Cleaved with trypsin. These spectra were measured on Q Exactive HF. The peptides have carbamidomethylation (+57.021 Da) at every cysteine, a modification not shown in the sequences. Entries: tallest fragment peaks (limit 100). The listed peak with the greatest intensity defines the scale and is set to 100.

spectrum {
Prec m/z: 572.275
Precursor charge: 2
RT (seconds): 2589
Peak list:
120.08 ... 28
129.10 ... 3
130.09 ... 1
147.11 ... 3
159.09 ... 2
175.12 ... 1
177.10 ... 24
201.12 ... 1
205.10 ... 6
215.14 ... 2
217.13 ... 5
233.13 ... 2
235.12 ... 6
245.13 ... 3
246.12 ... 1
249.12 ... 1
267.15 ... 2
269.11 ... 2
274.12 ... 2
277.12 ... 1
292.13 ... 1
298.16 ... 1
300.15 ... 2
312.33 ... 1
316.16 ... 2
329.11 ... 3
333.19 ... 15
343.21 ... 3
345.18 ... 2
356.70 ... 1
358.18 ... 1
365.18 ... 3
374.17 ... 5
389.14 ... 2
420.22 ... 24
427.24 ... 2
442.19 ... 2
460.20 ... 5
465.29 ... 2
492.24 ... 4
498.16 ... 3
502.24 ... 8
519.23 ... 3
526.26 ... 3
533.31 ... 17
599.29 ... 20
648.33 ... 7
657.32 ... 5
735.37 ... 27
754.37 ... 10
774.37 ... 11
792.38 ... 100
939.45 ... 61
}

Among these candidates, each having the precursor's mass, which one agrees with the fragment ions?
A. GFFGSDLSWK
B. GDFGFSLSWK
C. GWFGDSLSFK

GFFGSDLSWK, candidate A. Ion matches (b and y): 9 for A, 4 for B and 1 for C.

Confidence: 0.99
Annotation: 792.38 y7 | 939.45 y8 | 120.08 imm(F) | 735.37 y6 | 177.10 a2 | 420.22 y3 | 533.31 y4 | 333.19 y2 | 774.37 y7-H2O | 648.33 y5 | 205.10 b2 | 147.11 y1 | 129.10 y1-H2O | 274.12 SW internal | 159.09 imm(W) | 316.16 y5-NH3(2+) | 246.12 SW-CO internal | 201.12 LS internal | 130.09 y1-NH3